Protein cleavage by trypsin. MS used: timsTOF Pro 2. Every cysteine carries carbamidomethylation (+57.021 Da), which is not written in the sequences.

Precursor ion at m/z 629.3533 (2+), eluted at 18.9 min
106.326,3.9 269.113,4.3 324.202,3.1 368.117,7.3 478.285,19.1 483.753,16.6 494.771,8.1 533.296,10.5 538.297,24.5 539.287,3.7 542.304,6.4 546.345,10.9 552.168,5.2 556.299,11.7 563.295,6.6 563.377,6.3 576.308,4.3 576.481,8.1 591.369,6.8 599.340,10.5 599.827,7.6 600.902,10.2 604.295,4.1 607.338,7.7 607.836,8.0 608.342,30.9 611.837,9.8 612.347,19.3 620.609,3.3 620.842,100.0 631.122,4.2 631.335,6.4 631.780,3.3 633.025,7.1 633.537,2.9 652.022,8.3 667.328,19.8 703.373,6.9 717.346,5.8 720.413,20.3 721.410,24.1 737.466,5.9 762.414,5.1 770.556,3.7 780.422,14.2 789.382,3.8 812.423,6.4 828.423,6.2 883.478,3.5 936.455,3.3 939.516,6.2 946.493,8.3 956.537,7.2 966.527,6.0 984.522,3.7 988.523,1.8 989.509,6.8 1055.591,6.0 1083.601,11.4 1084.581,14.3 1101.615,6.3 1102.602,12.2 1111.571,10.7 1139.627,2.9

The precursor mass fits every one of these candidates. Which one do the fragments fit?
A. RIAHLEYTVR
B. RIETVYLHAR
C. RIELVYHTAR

The answer is A. The matched b and y ions number 13 for A, 7 for B and 5 for C.

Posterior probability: 99%
Matched peaks: precursor-17^2 = 620.84, y4 = 538.30, b6 = 720.41, y5 = 667.33, b4 = 478.29, b8-18^2 = 483.75, y9-17 = 1084.58, y6 = 780.42, b9 = 1083.60, b9-18^2 = 533.30, y8^2 = 494.77, b5 = 591.37, b9^2 = 542.30, a5 = 563.38, y9 = 1101.62, b8-18 = 966.53, a9 = 1055.59, y6-18 = 762.41, b8 = 984.52, b7 = 883.48, b3-17 = 324.20, y8 = 988.52